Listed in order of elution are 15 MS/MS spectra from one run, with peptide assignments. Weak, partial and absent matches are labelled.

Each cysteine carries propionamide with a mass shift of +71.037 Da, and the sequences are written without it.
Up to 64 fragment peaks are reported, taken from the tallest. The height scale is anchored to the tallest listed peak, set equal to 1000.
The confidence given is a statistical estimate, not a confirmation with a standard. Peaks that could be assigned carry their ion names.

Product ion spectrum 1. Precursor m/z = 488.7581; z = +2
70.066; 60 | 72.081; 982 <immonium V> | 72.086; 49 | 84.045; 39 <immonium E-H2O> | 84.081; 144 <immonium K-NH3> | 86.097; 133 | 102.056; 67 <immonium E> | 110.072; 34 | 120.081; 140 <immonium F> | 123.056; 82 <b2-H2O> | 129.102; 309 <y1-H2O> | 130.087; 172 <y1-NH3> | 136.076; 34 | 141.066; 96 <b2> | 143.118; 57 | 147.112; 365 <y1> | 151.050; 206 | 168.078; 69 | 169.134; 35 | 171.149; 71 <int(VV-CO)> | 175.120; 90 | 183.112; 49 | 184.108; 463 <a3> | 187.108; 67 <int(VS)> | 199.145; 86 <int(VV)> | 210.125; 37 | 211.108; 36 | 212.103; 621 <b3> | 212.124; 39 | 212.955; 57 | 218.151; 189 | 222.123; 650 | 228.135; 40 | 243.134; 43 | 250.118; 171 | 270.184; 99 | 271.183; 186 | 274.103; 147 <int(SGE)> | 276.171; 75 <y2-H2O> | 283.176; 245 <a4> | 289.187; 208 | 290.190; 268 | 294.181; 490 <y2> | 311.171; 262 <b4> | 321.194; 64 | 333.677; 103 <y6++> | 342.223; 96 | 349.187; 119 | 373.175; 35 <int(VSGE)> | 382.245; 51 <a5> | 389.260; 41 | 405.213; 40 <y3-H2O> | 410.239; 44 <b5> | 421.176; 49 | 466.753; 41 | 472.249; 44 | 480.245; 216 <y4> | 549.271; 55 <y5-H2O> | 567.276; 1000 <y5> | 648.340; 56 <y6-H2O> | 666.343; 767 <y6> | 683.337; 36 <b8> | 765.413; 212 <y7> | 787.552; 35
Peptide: GT(-18.01)AVVSGEFK, probable, 90%
Backbone bonds with an ion: 7 of 9 | Stretches of unproven order: G1-T2, G7-E8

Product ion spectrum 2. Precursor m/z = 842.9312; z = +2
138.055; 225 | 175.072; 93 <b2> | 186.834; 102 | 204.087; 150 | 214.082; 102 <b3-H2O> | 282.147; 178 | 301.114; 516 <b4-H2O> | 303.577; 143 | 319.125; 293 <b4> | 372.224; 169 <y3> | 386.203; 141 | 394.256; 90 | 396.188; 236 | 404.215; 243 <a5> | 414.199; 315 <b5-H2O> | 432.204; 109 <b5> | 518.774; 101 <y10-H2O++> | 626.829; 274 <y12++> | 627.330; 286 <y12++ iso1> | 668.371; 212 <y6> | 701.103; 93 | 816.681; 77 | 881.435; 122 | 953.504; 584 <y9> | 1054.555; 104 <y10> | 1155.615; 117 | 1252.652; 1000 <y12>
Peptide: SSGSIPTTPTSPQAPQK as its M+1 isotope, confident, 99%
Backbone bonds with an ion: 7 of 16 | Stretches of unproven order: G3-S4, P6-T7, P9-S11, P12-A14, P15-K17

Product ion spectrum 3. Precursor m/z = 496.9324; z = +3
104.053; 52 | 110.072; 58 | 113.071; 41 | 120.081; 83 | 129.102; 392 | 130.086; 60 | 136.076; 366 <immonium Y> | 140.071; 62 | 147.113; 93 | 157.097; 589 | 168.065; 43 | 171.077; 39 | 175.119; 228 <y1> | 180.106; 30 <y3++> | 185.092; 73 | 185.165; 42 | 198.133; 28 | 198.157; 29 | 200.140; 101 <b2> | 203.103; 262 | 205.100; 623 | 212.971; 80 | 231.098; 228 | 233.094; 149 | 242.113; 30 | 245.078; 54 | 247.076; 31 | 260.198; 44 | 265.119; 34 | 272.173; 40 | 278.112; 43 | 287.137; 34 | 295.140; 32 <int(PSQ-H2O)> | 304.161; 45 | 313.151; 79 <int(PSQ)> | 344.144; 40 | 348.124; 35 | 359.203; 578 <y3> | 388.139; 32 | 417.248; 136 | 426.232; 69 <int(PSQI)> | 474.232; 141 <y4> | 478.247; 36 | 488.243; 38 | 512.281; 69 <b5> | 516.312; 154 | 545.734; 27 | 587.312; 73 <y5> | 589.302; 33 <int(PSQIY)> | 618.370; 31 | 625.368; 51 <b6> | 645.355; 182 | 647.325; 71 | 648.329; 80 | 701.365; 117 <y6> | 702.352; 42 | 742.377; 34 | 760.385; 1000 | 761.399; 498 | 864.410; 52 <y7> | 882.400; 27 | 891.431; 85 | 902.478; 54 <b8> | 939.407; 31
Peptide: AKPSQIYNIDPSR, confident, 99%
Backbone bonds with an ion: 8 of 12 | Stretches of unproven order: A1-K2, P3-Q5, P11-S12

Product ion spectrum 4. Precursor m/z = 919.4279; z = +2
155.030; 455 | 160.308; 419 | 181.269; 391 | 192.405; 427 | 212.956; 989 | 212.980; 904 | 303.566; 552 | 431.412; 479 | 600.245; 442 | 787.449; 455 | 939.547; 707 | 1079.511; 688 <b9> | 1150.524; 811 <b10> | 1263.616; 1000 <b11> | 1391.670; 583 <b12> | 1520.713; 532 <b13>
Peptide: IDNQCPSHLAIQENAN, likely, 75%; something else, unlikely, 25%

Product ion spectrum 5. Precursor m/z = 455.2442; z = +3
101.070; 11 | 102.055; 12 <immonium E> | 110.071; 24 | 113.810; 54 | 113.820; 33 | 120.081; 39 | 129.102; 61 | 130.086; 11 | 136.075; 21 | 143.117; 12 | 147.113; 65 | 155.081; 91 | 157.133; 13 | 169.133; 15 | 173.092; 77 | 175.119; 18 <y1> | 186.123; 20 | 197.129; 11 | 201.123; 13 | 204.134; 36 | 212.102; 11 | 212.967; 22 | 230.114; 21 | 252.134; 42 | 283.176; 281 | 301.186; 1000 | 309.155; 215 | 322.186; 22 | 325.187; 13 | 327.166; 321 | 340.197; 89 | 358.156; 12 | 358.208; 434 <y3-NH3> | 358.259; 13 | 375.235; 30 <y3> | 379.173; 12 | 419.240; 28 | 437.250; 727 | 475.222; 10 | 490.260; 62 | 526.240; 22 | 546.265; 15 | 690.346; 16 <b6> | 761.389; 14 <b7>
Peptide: KVM(+31.99)VAEALDISR, possible, 40%; something else, possible, 60%

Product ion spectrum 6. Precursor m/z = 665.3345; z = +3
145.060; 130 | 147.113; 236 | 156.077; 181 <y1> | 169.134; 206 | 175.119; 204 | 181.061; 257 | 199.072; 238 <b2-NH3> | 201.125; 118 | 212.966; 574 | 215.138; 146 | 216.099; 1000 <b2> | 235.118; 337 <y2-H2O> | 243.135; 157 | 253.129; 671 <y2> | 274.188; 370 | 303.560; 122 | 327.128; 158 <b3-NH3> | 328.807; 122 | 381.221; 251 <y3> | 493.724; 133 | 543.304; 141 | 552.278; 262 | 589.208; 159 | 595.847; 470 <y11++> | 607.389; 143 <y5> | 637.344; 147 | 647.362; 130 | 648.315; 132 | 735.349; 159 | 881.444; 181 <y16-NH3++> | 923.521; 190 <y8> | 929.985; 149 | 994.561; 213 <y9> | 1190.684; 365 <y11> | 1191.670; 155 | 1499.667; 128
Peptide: SQQSDEEPVATSQLLKPH, probable, 90%
Backbone bonds with an ion: 8 of 17 | Stretches of unproven order: S1-Q2, Q3-E7, P8-V9, T11-Q13

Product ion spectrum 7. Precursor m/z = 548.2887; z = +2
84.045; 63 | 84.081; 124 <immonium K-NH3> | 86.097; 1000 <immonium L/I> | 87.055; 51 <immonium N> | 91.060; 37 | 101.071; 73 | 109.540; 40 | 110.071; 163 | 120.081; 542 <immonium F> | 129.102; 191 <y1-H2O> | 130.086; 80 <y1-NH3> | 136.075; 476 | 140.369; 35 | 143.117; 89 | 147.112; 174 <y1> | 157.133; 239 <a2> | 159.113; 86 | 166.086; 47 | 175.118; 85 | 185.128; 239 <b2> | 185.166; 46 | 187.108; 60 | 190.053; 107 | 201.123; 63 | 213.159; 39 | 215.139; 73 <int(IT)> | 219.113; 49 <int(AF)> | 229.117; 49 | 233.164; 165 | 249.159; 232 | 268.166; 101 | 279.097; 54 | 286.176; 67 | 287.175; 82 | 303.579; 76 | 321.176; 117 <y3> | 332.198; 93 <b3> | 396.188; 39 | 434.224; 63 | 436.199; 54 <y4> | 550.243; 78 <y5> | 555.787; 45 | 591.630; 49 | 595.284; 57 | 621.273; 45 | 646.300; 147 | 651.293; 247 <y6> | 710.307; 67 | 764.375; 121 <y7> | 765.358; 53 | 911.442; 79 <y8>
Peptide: LAFITNN(+0.98)SSK, probable, 90%; LAFITN(+0.98)NSSK, unlikely, 10%
Backbone bonds with an ion: 7 of 9 | Stretches of unproven order: L1-A2

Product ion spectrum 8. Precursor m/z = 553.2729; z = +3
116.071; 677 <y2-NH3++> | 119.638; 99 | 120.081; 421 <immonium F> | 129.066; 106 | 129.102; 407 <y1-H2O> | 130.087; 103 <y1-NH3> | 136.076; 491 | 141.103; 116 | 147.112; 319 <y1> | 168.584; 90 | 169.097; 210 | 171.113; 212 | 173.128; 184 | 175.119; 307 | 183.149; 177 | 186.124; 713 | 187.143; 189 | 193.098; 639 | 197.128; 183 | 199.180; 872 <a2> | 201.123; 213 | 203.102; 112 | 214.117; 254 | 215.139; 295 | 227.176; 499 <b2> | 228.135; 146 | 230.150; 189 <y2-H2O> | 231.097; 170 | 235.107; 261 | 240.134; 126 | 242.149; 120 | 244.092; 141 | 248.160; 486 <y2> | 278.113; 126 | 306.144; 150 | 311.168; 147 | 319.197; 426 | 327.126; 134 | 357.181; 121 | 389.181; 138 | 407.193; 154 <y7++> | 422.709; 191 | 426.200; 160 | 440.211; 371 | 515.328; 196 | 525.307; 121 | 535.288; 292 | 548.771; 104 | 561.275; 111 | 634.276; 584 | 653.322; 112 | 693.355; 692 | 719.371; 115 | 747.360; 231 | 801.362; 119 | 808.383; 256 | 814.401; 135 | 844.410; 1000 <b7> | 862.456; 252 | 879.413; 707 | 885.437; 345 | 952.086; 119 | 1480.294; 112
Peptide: LLNCSELAFTDMTK as its M+1 isotope, possible, 55%; something else, possible, 45%

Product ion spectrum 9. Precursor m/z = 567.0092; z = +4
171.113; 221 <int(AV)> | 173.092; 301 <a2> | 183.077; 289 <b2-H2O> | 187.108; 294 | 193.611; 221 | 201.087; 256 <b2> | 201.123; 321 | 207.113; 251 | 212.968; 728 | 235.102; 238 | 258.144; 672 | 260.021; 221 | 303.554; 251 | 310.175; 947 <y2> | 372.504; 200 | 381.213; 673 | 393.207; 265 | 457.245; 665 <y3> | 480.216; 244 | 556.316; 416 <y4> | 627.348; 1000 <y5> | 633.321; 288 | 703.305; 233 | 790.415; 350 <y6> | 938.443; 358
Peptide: EAETDNLDHYTNAYAVFYK as its M+1 isotope, probable, 85%; something else, unlikely, 15%
Backbone bonds with an ion: 6 of 18 | Stretches of unproven order: E1-A2, E3-A13, Y18-K19

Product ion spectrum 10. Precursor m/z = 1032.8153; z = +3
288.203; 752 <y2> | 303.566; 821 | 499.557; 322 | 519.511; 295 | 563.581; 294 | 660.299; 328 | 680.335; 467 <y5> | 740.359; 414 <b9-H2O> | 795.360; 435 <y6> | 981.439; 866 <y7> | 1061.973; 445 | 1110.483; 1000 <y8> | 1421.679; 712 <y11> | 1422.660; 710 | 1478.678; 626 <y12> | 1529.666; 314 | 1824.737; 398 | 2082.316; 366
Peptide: AGATTAADVSGAPNTETTGPTLEWDNYDLR as its M+2 isotope, possible, 45%; AGATTAADVSGAPN(+0.98)TETTGPTLEWDNYDLR as its M+1 isotope, unlikely, 15%; something else, possible, 40%

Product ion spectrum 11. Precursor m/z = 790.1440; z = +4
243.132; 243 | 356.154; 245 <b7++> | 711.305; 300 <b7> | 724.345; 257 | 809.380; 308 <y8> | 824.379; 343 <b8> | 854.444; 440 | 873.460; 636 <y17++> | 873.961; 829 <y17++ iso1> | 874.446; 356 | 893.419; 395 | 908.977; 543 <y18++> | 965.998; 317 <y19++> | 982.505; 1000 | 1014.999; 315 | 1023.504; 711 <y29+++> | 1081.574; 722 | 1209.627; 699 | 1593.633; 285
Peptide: SQHSGVDICINNAGLARPDTLLSGSTSGWK as its M+2 isotope, unlikely, 35%; SQHSGVDICIN(+0.98)NAGLARPDTLLSGSTSGWK as its M+1 isotope, unlikely, 20%; something else, possible, 45%

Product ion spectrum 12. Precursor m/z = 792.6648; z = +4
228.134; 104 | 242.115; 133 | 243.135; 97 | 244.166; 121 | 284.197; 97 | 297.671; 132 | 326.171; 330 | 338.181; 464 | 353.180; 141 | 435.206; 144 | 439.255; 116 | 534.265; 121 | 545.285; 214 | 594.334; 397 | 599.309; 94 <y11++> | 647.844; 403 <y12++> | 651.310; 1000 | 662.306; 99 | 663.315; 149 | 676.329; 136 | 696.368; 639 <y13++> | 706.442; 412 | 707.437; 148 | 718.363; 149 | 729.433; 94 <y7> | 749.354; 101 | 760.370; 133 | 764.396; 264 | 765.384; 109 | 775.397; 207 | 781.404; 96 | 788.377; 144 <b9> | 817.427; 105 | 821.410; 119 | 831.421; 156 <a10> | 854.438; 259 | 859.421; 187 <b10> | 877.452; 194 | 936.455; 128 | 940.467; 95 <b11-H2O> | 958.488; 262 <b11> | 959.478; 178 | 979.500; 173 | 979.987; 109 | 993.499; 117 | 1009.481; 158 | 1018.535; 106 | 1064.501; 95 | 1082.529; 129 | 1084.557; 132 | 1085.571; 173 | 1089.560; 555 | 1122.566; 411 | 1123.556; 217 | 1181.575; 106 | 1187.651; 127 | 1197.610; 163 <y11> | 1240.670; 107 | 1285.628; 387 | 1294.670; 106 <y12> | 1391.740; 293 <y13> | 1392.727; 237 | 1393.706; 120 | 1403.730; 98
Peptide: VLSGSGSEAAVPSVCFLVPPPNQEALEAVAR as its M+2 isotope, possible, 60%; something else, possible, 40%

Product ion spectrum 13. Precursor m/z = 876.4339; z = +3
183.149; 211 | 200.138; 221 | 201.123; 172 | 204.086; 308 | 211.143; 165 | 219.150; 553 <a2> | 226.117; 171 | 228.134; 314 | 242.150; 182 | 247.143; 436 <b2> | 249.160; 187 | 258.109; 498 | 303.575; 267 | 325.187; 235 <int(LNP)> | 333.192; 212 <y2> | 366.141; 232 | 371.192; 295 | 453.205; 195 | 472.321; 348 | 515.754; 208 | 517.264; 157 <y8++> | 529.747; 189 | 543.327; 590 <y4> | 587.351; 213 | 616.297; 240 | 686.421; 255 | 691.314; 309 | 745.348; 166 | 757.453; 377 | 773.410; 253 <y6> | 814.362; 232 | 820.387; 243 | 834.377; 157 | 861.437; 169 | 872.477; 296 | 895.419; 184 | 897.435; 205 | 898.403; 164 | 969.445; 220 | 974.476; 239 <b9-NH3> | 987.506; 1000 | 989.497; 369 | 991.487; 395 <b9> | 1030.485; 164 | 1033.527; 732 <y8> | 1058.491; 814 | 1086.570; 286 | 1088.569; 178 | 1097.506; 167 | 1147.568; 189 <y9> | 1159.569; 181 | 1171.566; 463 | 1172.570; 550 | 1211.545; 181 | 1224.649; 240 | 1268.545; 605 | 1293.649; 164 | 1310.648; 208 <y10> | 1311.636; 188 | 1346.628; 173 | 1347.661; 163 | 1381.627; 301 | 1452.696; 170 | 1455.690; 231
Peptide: VFEPFSGLNPVQ(+0.98)YNPYTEPLWK as its M+1 isotope, possible, 50%; VFEPFSGLNPVQYNPYTEPLWK as its M+2 isotope, unlikely, 20%; VFEPFSGLNPVQYN(+0.98)PYTEPLWK as its M+1 isotope, unlikely, 10%; VFEPFSGLN(+0.98)PVQYNPYTEPLWK as its M+1 isotope, unlikely, 5%

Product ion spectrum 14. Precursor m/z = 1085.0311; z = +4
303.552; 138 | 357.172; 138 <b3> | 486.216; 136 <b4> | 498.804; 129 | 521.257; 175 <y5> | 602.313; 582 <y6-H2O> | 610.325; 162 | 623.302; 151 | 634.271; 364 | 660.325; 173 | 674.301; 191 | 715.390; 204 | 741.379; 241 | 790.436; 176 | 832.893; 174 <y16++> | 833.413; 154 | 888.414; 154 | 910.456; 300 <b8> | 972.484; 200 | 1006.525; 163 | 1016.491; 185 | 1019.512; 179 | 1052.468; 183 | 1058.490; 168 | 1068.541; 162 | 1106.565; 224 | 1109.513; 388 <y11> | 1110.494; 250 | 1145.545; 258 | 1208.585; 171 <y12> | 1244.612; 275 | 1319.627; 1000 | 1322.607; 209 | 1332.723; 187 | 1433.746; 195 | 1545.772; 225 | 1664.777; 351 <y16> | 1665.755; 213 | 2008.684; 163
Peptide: VQEEPDLVFTLGDCDVIQALDLSVPLMDVGETAMVTADSK as its M+2 isotope, possible, 60%; something else, possible, 40%

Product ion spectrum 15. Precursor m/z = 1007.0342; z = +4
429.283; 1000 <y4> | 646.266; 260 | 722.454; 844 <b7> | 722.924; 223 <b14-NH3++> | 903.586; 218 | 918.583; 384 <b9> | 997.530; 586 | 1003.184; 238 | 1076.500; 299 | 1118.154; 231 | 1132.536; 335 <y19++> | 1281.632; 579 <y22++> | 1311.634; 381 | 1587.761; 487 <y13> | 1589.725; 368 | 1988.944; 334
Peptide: KNPLGLVPVLETSLGQLIYESAITCEYLDEAYPGKK as its M+2 isotope, possible, 60%; something else, possible, 40%

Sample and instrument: Organism: Bos taurus. Proteolysis: trypsin. Run on Q Exactive HF.